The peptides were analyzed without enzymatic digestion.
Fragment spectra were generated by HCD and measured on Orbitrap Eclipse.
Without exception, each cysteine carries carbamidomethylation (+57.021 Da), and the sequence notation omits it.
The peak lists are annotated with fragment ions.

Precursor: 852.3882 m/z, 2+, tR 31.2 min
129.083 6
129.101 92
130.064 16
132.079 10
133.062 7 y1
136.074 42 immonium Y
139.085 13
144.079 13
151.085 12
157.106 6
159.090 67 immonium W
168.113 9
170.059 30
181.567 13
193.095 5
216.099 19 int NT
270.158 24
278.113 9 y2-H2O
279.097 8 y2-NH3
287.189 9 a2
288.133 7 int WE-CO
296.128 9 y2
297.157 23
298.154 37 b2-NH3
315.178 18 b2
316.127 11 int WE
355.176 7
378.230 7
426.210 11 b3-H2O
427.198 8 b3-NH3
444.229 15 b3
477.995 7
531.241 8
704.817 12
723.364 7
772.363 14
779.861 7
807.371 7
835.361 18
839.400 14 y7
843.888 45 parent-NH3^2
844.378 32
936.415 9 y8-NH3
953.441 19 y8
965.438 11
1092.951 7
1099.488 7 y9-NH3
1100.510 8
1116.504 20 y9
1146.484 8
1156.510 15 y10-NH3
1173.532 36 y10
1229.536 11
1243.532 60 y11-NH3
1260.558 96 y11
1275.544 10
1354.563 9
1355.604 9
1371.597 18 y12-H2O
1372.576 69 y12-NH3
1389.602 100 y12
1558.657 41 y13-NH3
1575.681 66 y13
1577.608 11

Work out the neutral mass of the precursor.
Mass (neutral) 1702.762 Da, computed as (m/z − 1.00728) × 2.

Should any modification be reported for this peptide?
No modifications to list.

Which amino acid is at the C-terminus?
Asparagine (N)

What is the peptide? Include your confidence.
* KWESGYNTRATNYN (0.99)